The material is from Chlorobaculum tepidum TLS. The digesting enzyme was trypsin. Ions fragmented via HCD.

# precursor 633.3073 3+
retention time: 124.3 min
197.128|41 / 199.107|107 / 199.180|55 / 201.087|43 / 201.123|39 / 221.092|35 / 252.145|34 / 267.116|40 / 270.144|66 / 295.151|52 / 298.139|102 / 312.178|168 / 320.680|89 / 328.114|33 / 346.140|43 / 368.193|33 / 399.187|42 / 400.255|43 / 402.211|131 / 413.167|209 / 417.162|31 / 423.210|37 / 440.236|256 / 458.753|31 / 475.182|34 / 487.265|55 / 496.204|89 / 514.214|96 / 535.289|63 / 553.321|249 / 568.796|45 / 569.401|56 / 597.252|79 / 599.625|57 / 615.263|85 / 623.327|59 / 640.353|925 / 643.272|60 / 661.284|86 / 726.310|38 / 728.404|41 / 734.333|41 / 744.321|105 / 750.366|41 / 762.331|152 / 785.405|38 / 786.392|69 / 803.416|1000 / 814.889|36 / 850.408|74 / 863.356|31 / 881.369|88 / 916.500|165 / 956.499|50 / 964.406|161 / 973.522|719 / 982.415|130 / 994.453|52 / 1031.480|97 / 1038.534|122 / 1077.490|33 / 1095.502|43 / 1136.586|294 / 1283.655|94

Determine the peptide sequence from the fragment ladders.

With m/z 633.3073 and charge 3+, the precursor has a neutral mass of 1896.900 Da.

The y ions, taken from the C-terminus, build up from water plus a proton (19.018):
y2 312.178: +293.160 = possibly H + R
y3 440.236: +128.058 = Q
y4 553.321: +113.085 = L/I
y5 640.353: +87.032 = S
y6 803.416: +163.063 = Y
y7 916.500: +113.084 = L/I
y8 973.522: +57.022 = G
y9 1136.586: +163.064 = Y
y10 1283.655: +147.069 = F
MH+ minus the last y ion: 614.25 = a gap of unknown composition

b ladder, read from the N-terminal end, beginning with a proton (1.007):
b2 199.107: +198.100 = possibly P + T
b3 270.144: +71.037 = A
b4 399.187: +129.043 = E
b5 514.214: +115.027 = D
b6 615.263: +101.049 = T
b7 762.331: +147.068 = F
b9 982.415: +220.084 = possibly G + Y
b10 1095.502: +113.087 = L/I

So far the sequence reads [198.100 Da]AEDTFYGLYSLQ[293.160 Da], with masses in place of the unread parts. L stands for leucine or isoleucine, which have the same mass.

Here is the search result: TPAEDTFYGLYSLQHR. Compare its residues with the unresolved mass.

TP accounts for the 198.100 gap (calc. 198.100).
HR accounts for the 293.160 gap (calc. 293.160).
The whole peptide comes to 1896.901 Da, against 1896.900 measured.

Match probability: 98%
Peak labels: b2 199.107; internal AE 201.087; internal SL 201.123; internal YG 221.092; b3 270.144; y2-NH3 295.151; internal PAE 298.139; y2 312.178; y5 2+ 320.680; b4 399.187; y6 2+ 402.211; internal PAED 413.167; internal AEDT 417.162; y3-NH3 423.210; y3 440.236; y7 2+ 458.753; y8 2+ 487.265; b5-H2O 496.204; b5 514.214; y4 553.321; y9 2+ 568.796; b6-H2O 597.252; y15 3+ 599.625; b6 615.263; y5-NH3 623.327; y5 640.353; internal PAEDTF 661.284; a7 734.333; b7-H2O 744.321; y12 2+ 750.366; b7 762.331; y6-H2O 785.405; y6-NH3 786.392; y6 803.416; y13 2+ 814.889; y14 2+ 850.408; y7 916.500; y8-NH3 956.499; b9-H2O 964.406; y8 973.522; b9 982.415; b10-H2O 1077.490; b10 1095.502; y9 1136.586; y10 1283.655